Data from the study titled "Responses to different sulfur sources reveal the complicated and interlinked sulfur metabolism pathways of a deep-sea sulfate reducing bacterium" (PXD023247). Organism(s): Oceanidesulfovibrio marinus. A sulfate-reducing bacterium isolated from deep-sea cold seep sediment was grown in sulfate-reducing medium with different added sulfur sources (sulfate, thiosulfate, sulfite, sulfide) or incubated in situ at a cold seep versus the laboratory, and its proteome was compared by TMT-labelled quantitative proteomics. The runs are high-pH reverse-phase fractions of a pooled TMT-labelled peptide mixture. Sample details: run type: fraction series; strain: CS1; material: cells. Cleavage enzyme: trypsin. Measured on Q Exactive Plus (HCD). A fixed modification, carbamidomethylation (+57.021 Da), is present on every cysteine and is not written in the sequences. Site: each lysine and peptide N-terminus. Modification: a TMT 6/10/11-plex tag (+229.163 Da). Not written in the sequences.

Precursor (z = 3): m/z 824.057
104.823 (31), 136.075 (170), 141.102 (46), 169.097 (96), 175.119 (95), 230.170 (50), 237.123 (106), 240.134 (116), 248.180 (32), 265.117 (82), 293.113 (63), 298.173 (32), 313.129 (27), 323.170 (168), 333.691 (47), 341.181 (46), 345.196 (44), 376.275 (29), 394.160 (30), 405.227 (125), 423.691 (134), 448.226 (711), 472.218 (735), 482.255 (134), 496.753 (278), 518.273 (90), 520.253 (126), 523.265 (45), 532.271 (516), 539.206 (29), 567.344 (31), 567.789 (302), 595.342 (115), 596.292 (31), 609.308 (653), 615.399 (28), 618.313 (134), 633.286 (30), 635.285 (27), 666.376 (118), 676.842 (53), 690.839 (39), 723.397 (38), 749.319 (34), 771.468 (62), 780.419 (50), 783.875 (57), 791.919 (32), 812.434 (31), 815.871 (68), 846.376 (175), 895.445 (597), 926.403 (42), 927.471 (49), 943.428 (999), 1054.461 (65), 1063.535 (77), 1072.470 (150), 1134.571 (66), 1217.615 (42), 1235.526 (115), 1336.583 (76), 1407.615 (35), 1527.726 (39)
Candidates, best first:
#1 DHIAGGDPAATYEPPNDDMVR 0.99
PTMs: only the fixed ones; Molecular formula: C102[13C]4H161N28[15N]O37S; Backbone bonds with an ion: 19 of 20; Protein match: Ribosome-binding ATPase YchF (ychF, A0A6P1ZN81); Protein positions: 169-189
Explained peaks: 175.119 y1+, 405.227 y3+, 520.253 y4+, 635.285 y5+, 749.319 y6+, 846.376 y7+, 423.691 y7++, 943.428 y8+, 472.218 y8++, 1072.470 y9+, 1235.526 y10+, 1336.583 y11+, 1407.615 y12+, 345.196 b1+, 482.255 b2+, 595.342 b3+, 298.173 b3++, 666.376 b4+, 333.691 b4++, 723.397 b5+, 780.419 b6+, 895.445 b7+, 448.226 b7++, 496.753 b8++, 1063.535 b9+, 532.271 b9++, 1134.571 b10+, 567.789 b10++, 618.313 b11++, 1527.726 b13+, 926.403 y8-NH3+, 1054.461 y9-H2O+, 523.265 b9-H2O++, 1217.615 b11-H2O+, 609.308 b11-H2O++, 690.839 b12-H2O++, 567.344 a3+, 141.102 internal PA-CO, 169.097 internal PA, 237.123 internal TY-CO, 240.134 internal PAA, 265.117 internal TY, 293.113 internal YE, 341.181 internal PAAT, 394.160 internal TYE, 539.206 internal PPNDD, 633.286 internal PAATYE, 136.075 imm. Y, 230.170 whole tag